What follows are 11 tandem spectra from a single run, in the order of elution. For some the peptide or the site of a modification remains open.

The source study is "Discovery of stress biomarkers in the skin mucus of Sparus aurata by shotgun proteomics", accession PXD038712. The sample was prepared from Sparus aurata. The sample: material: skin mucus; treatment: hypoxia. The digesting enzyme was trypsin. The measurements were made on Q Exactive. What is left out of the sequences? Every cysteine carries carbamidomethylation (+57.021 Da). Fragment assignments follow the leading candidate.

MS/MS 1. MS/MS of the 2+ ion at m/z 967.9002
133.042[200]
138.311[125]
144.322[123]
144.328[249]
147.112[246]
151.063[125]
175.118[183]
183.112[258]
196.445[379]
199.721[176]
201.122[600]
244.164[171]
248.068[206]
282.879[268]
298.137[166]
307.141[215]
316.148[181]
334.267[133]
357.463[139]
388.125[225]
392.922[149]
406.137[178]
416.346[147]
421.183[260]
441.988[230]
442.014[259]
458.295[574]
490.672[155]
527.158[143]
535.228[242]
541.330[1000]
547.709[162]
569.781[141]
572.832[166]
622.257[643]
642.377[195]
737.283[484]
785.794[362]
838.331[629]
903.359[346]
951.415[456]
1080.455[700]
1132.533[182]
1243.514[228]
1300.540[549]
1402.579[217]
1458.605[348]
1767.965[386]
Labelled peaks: none made
Candidates, best first: no reliable match
Several fragments fit a peptide of similar m/z: EVSCGTGYELTDSNNCK (2+), giving y1 147.11, y2 307.14, b3 316.15, y4 535.23, y5 622.26, y6 737.28, y7 838.33, y8 951.42, y11 1300.54

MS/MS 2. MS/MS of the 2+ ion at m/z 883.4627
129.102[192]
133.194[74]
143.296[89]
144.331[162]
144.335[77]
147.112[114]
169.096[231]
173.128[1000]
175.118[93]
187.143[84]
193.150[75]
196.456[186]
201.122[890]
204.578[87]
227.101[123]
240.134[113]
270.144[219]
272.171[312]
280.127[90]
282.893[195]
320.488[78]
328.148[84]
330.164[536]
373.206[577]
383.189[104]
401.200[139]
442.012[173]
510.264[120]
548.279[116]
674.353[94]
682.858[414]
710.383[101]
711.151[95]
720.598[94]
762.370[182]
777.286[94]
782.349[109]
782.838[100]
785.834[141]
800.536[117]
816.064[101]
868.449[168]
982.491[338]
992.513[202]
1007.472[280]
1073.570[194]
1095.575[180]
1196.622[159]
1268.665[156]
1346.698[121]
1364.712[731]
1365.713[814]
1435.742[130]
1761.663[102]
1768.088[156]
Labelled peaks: none made
Candidates, best first: no confident match

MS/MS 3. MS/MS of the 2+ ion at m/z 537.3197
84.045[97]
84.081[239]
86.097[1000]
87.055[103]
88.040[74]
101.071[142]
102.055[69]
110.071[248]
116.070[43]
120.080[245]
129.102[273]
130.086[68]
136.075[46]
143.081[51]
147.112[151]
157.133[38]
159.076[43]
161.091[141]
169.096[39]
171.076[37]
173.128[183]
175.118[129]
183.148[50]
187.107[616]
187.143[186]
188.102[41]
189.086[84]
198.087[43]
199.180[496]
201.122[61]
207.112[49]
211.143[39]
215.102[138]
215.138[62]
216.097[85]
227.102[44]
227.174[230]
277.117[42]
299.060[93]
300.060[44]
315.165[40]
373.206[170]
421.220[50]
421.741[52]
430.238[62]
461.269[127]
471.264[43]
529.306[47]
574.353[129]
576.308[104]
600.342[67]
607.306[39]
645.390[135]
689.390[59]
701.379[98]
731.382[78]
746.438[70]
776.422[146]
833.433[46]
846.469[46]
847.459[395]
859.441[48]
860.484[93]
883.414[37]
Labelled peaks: y1 175.12, y5 576.31, y6 689.39, y7 776.42, y8 847.46, b2 227.17, a2 199.18, int(SIN) 315.17, L/I immonium 86.10, N immonium 87.06
Candidates, best first:
  LLASINSTVR 85%
Likely interfering peptide: DVNTAISNIK (2+), giving y1 147.11, b2 215.10, y4 461.27, y5 574.35, y6 645.39, y7 746.44, y8 860.48

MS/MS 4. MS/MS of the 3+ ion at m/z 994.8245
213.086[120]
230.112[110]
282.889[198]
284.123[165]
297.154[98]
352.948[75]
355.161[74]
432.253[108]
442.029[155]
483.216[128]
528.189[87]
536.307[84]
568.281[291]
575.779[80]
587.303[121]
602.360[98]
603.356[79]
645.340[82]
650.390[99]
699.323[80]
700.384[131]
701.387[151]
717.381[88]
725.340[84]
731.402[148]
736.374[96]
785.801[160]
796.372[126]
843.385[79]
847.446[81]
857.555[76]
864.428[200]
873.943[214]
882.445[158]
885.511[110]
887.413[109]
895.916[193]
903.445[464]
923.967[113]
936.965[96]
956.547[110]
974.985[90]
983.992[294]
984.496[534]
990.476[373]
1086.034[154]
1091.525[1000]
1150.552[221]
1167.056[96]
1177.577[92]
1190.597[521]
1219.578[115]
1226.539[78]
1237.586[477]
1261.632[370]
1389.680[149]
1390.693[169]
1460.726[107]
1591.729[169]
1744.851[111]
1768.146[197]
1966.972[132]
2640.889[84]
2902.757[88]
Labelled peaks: none made
Candidates, best first: not identified
Several fragments fit a peptide of similar m/z: GRQPEPAQSGAASPDAAQAVTSGDEAVTGVR (3+), giving b5 568.28, y6 602.36, y7 731.40, b7 736.37, b8 864.43, y11 1091.53, b12 1150.55, y12 1190.60, b13 1237.59, y13 1261.63, y15 1460.73

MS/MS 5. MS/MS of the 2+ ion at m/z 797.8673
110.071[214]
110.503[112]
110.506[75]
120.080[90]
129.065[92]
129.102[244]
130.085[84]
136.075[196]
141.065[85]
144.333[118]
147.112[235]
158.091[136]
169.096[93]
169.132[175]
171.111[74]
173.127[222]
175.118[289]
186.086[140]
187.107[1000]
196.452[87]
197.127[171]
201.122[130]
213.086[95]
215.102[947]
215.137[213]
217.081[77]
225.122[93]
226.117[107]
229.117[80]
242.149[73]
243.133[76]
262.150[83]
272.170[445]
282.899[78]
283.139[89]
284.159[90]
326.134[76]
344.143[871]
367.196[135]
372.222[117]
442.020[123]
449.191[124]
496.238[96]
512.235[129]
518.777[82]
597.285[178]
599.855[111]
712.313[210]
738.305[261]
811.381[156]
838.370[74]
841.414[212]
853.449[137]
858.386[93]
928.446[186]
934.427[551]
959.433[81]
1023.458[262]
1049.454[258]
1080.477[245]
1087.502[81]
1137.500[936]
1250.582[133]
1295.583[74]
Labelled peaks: none made
Candidates, best first: unknown

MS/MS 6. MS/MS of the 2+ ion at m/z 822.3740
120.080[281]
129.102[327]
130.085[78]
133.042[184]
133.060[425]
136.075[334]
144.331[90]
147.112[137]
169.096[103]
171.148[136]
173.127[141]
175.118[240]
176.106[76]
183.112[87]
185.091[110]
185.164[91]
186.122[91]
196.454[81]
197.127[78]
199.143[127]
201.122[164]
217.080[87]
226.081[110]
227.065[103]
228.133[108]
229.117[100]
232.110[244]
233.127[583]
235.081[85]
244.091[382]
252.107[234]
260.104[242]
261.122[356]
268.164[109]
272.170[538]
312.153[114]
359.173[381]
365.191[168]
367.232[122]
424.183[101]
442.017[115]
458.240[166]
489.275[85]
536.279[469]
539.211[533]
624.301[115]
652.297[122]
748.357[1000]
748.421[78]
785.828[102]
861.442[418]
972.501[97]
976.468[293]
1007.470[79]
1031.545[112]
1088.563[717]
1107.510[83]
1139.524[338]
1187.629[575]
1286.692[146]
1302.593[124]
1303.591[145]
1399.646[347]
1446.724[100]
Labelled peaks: none made
Candidates, best first: no peptide assigned

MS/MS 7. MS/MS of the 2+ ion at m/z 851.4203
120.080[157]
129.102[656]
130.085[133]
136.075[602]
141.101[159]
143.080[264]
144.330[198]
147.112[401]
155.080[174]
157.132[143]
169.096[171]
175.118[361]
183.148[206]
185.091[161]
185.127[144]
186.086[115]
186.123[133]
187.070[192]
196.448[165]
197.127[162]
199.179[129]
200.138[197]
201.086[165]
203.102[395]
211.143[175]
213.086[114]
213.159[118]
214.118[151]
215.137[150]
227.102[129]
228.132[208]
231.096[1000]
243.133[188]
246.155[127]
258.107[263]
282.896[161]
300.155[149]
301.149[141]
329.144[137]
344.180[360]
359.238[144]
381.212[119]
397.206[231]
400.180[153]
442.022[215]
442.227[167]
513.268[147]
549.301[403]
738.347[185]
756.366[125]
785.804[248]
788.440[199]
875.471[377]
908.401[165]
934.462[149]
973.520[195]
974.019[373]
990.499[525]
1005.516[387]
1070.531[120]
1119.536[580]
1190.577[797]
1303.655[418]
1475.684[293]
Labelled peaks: none made
Candidates, best first: none found

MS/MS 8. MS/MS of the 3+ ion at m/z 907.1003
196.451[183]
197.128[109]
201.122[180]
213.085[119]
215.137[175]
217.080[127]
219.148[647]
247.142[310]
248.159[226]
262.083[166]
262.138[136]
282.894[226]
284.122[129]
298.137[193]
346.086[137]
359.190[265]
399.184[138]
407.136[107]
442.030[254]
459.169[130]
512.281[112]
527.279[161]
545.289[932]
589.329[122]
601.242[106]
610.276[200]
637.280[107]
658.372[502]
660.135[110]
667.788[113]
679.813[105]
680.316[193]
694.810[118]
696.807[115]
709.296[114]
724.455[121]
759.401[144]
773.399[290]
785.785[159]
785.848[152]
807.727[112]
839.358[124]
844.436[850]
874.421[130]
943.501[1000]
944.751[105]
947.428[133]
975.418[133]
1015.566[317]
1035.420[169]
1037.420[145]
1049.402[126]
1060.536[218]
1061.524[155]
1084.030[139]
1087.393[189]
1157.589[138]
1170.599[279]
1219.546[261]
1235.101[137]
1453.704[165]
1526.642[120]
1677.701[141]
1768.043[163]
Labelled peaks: none made
Candidates, best first: not identified

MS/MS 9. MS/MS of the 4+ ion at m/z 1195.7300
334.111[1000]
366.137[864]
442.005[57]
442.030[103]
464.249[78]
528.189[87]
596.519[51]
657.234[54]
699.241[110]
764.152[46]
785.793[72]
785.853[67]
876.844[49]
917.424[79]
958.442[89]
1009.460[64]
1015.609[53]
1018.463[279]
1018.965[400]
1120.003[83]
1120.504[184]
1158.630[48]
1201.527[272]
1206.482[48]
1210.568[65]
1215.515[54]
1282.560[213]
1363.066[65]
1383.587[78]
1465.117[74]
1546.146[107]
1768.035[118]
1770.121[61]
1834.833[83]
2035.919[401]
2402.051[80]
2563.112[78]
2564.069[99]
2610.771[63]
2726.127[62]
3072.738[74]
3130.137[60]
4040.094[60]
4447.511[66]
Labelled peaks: none made
Candidates, best first: no peptide assigned

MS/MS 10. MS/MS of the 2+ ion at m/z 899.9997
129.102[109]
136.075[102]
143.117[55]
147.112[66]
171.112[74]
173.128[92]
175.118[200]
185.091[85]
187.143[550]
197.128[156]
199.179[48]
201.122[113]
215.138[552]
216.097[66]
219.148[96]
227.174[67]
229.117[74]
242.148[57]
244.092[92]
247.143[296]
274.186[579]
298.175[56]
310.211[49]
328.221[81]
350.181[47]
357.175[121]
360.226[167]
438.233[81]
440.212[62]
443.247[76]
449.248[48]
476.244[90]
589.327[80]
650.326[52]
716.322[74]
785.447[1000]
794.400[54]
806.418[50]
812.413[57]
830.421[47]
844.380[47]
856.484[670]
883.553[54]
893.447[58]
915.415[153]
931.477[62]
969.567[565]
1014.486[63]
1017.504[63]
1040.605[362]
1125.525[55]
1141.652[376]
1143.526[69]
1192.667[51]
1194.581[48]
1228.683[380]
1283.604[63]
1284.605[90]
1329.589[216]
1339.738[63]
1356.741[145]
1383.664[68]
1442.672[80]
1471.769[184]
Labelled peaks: none made
Candidates, best first: not identified

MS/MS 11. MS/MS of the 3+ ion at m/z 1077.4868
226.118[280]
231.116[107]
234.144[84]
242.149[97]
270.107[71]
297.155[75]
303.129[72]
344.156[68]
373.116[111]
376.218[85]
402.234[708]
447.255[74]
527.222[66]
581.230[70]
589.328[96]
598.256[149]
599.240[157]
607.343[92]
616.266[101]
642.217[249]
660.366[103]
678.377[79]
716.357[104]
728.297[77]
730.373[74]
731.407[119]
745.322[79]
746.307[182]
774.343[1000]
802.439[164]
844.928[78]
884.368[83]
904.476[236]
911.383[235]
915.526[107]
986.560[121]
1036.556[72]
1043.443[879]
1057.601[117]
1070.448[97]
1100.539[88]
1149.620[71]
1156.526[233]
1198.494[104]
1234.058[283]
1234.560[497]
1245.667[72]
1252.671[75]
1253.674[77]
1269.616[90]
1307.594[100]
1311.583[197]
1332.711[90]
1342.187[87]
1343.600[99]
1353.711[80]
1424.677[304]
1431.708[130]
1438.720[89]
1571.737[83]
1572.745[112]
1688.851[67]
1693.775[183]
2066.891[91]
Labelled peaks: none made
Candidates, best first: no confident match